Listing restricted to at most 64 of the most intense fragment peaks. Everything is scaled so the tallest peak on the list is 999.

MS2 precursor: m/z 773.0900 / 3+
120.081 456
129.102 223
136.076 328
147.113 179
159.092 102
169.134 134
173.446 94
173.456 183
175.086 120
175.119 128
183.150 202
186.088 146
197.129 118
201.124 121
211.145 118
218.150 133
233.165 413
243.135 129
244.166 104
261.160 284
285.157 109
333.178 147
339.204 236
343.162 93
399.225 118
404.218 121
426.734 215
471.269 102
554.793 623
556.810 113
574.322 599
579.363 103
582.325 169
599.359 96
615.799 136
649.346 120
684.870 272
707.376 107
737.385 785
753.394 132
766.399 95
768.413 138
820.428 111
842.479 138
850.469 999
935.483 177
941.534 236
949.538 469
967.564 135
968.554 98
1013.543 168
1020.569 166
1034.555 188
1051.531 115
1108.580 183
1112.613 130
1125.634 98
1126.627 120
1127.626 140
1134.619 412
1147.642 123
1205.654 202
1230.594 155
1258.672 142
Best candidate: FLPIQSGVGNVANAVLYGLADAK
Match confidence: likely, 75%
Not ruled out: FLPLQSGVGNVANAVLYGLADAK (unlikely, 20%)
Annotated peaks (top candidate): 147.113 [y1], 218.150 [y2], 333.178 [y3], 404.218 [y4], 574.322 [y6], 737.385 [y7], 850.469 [y8], 949.538 [y9], 1020.569 [y10], 1134.619 [y11], 1205.654 [y12], 261.160 [b2], 599.359 [b5], 842.479 [b8], 1013.543 [b10], 1112.613 [b11], 129.102 [y1-H2O], 201.124 [y2-NH3], 582.325 [b5-NH3], 233.165 [a2], 183.150 [internal-LP-CO], 186.088 [internal-AN], 211.145 [internal-LP], 285.157 [internal-NVA], 339.204 [internal-PIQ], 120.081 [imm(F)], 136.076 [imm(Y)]

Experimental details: Experimental condition: organism: mouse cecal microbiota; treatment: 100% U-13C glucose labelling; medium: deoxygenated M9 medium with 0.3 g/L sodium thioglycolate; setting: anaerobic incubation. The protease used was trypsin. Spectra were acquired by HCD fragmentation; the instrument was Orbitrap Fusion Lumos.